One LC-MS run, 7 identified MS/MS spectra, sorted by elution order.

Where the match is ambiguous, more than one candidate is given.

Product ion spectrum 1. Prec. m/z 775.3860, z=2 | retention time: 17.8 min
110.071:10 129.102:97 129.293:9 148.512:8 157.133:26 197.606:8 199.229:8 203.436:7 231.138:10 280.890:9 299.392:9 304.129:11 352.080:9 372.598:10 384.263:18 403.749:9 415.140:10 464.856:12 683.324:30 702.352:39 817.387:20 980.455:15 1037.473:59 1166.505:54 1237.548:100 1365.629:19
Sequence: AIKAEGYDGGDRGAAV [highly likely, 90%]
Chemical formula: C65H104N20O24; Matched intensity: 62%; Residues the ladder does not order: A1-I2, G9-V16
Fragment ions: {"y8+": 702.35, "y9+": 817.39, "y10+": 980.46, "y11+": 1037.47, "y12+": 1166.51, "y13+": 1237.55, "y14+": 1365.63, "y14++": 683.32, "b4+": 384.26, "a2+": 157.13}

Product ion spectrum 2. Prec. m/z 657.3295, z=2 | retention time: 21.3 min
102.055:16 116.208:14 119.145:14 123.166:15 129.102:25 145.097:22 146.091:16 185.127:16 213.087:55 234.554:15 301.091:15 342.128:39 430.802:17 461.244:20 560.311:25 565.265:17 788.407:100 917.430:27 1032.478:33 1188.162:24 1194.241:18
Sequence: LAPDEPMVTGQR [highly likely, 90%]
Chemical formula: C55H92N16O19S; Matched intensity: 49%; Residues the ladder does not order: L1-A2, D4-E5, P6-M7, T9-R12
Fragment ions: {"y4+": 461.24, "y5+": 560.31, "y7+": 788.41, "y9+": 1032.48, "y10++": 565.27, "b2+": 185.13, "int PDE": 342.13, "imm E": 102.06}

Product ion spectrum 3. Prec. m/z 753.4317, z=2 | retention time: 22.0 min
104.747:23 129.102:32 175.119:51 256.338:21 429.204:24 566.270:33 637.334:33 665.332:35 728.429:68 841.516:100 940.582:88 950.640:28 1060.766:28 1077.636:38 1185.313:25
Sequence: KGDGAHVIAGNVLVR [highly likely, 90%]
Chemical formula: C65H112N22O19; Matched intensity: 75%; Residues the ladder does not order: K1-A5, A9-V14
Fragment ions: {"y1+": 175.12, "y7+": 728.43, "y8+": 841.52, "y9+": 940.58, "y10+": 1077.64, "b5+": 429.20, "b6+": 566.27, "b7+": 665.33, "a7+": 637.33}

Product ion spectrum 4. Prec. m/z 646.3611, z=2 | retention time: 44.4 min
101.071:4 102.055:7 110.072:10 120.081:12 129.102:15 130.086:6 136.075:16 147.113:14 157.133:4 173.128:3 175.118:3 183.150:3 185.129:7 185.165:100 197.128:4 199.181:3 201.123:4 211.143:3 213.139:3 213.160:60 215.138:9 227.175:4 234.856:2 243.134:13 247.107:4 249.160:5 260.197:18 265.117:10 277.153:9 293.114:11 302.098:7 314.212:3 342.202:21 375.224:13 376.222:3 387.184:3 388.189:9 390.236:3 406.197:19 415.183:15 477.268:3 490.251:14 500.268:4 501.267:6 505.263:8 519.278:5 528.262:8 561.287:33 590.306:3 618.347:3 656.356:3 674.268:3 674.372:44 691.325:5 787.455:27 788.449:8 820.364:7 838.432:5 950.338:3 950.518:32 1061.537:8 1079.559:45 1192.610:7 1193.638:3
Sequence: VLEYLLADDIK [almost certain, 99%]
Chemical formula: C60H98N12O19; Matched intensity: 82%; Residues the ladder does not order: V1-L2
Fragment ions: {"y1+": 147.11, "y2+": 260.20, "y3+": 375.22, "y4+": 490.25, "y5+": 561.29, "y6+": 674.37, "y7+": 787.46, "y8+": 950.52, "y9+": 1079.56, "b2+": 213.16, "b3+": 342.20, "b4+": 505.26, "b5+": 618.35, "y1-H2O+": 129.10, "y1-NH3+": 130.09, "y6-H2O+": 656.36, "a2+": 185.17, "a4+": 477.27, "int LA-CO": 157.13, "int LA": 185.13, "int LL-CO": 199.18, "int LE-CO": 215.14, "int LL": 227.18, "int LE": 243.13, "int YL-CO": 249.16, "int EY-CO": 265.12, "int YL": 277.15, "int EY": 293.11, "int ADD": 302.10, "int LEY-H2O": 388.19, "int YLL": 390.24, "int LEY": 406.20, "int LADD": 415.18, "int LEYL": 519.28, "imm E": 102.06, "imm Y": 136.08}

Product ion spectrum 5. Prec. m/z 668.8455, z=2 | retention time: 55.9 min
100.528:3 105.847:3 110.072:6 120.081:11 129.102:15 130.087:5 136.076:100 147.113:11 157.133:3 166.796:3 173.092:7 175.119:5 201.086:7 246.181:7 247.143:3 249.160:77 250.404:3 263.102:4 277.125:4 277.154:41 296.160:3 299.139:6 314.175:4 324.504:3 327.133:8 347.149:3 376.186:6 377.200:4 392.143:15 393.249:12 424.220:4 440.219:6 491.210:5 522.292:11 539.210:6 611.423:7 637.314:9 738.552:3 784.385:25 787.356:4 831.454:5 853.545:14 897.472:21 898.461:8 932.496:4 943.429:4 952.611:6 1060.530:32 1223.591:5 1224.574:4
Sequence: IYYLFDEFVK [almost certain, 99%]
Chemical formula: C68H93N11O17; Matched intensity: 79%; Residues the ladder does not order: none
Fragment ions: {"y1+": 147.11, "y2+": 246.18, "y3+": 393.25, "y4+": 522.29, "y5+": 637.31, "y6+": 784.39, "y7+": 897.47, "y8+": 1060.53, "y9+": 1223.59, "b2+": 277.15, "b3+": 440.22, "y1-H2O+": 129.10, "y1-NH3+": 130.09, "a2+": 249.16, "int FV": 247.14, "int FD": 263.10, "int YY-CO": 299.14, "int YY": 327.13, "int LFD": 376.19, "int FDE": 392.14, "int YLF": 424.22, "int DEFV": 491.21, "int FDEF": 539.21, "imm F": 120.08, "imm Y": 136.08}

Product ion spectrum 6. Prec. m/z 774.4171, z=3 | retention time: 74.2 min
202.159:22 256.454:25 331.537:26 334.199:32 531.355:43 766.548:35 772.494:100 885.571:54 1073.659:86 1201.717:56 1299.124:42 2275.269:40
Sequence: SNNDLSVNYLQSTLLQTLGLK [highly likely, 90%]
Chemical formula: C101H169N27O35; Matched intensity: 60%; Residues the ladder does not order: S1-L10, S12-T13, L15-Q16, T17-K21
Fragment ions: {"y5+": 531.36, "y7+": 772.49, "y8+": 885.57, "y10+": 1073.66, "y11+": 1201.72}

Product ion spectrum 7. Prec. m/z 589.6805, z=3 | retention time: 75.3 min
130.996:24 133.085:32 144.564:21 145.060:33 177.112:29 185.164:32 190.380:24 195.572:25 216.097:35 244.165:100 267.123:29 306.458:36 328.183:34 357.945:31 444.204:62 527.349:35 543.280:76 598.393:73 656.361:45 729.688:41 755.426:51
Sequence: SGAVDIIIVDSVAALVPK [highly likely, 90%]
Chemical formula: C80H139N19O25; Matched intensity: 46%; Residues the ladder does not order: S1-G2, V4-I6, I8-V12, A14-V16, P17-K18
Fragment ions: {"y2+": 244.17, "y5+": 527.35, "y6+": 598.39, "b2+": 145.06, "b3+": 216.10, "b6+": 543.28, "b7+": 656.36}

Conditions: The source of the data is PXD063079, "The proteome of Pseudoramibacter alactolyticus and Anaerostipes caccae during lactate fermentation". Species in the dataset: Anaerostipes caccae and Pseudoramibacter alactolyticus. The sample: material: cells; time: mid-exponential phase. Protease: trypsin. Note that the data were acquired on Q Exactive with HCD fragmentation.